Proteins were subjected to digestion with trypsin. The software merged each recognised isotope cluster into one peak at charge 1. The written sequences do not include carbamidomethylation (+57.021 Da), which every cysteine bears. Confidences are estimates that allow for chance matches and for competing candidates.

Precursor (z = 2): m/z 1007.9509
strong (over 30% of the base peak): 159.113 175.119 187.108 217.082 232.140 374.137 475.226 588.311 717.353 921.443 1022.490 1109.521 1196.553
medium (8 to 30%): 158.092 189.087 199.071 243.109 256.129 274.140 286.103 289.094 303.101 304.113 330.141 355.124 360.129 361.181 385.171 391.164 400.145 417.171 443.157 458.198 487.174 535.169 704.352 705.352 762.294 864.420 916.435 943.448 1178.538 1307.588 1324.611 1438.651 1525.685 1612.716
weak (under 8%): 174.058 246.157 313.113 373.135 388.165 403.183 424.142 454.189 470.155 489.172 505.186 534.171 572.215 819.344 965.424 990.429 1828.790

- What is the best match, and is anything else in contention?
  SVSESSNQSSTGFEINEGR
Confidence: 0.99

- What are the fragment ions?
  158.092	y1-NH3
159.113	a2
175.119	y1
187.108	b2
189.087	internal-ST
199.071	internal-SE-H2O
217.082	internal-SE
232.140	y2
243.109	internal-NQ
256.129	b3-H2O
274.140	b3
286.103	internal-SES-H2O
304.113	internal-SES
330.141	internal-SNQ
361.181	y3
385.171	b4-H2O
403.183	b4
417.171	internal-SSNQ
458.198	y4-NH3
475.226	y4
588.311	y5
717.353	y6
819.344	b8
864.420	y7
921.443	y8
1022.490	y9
1109.521	y10
1178.538	y11-H2O
1196.553	y11
1307.588	y12-NH3
1324.611	y12
1438.651	y13
1525.685	y14
1612.716	y15
1828.790	y17

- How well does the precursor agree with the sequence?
  Using the theoretical m/z of 1007.9511, one obtains an error of -0.2 ppm.

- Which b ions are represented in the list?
  b2, b3, b4 and b8.